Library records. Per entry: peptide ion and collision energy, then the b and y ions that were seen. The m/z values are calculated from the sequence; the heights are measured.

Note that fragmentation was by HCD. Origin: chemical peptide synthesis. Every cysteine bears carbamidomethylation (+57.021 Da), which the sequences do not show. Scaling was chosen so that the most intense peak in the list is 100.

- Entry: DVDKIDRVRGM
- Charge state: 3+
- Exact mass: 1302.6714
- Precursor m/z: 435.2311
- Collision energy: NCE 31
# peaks
mz:150.058 int:9 y1 / mz:215.103 int:7 b2 / mz:309.679 int:7 y5++ / mz:367.192 int:2 y6++ /
mz:423.734 int:8 y7++ / mz:462.249 int:1 y4 / mz:487.782 int:28 y8++ / mz:545.295 int:100 y9++ /
mz:594.830 int:4 y10++ / mz:618.350 int:1 y5

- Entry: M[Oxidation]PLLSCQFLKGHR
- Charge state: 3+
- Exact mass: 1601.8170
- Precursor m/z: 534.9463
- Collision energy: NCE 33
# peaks
mz:175.119 int:33 y1 / mz:245.095 int:15 b2 / mz:249.151 int:5 y4++ / mz:305.693 int:3 y5++ /
mz:312.178 int:7 y2 / mz:358.180 int:23 b3 / mz:369.199 int:36 y3 / mz:379.227 int:4 y6++ /
mz:443.256 int:5 y7++ / mz:497.294 int:39 y4 / mz:523.272 int:36 y8++ / mz:566.788 int:100 y9++ /
mz:610.378 int:25 y5 / mz:623.330 int:82 y10++ / mz:679.872 int:42 y11++ / mz:718.326 int:3 b6 /
mz:728.398 int:42 y12++ / mz:757.447 int:22 y6 / mz:846.385 int:6 b7 / mz:885.505 int:10 y7 /
mz:1045.536 int:4 y8 / mz:1132.568 int:9 y9

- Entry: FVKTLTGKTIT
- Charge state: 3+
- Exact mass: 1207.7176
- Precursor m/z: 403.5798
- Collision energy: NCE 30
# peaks
mz:120.066 int:100 y1 / mz:233.150 int:7 y2 / mz:238.647 int:3 b4++ / mz:247.144 int:30 b2 /
mz:310.684 int:6 y6++ / mz:334.197 int:4 y3 / mz:345.713 int:3 b6++ / mz:375.239 int:11 b3 /
mz:438.271 int:3 b8++ / mz:462.292 int:9 y4 / mz:476.287 int:32 b4 / mz:481.798 int:20 y9++ /
mz:488.795 int:10 b9++ / mz:519.314 int:50 y5 / mz:531.332 int:10 y10++ / mz:545.337 int:2 b10++ /
mz:589.371 int:10 b5 / mz:620.361 int:25 y6 / mz:690.419 int:2 b6 / mz:733.445 int:7 y7 /
mz:747.440 int:2 b7 / mz:834.493 int:12 y8 / mz:875.535 int:3 b8 / mz:976.583 int:1 b9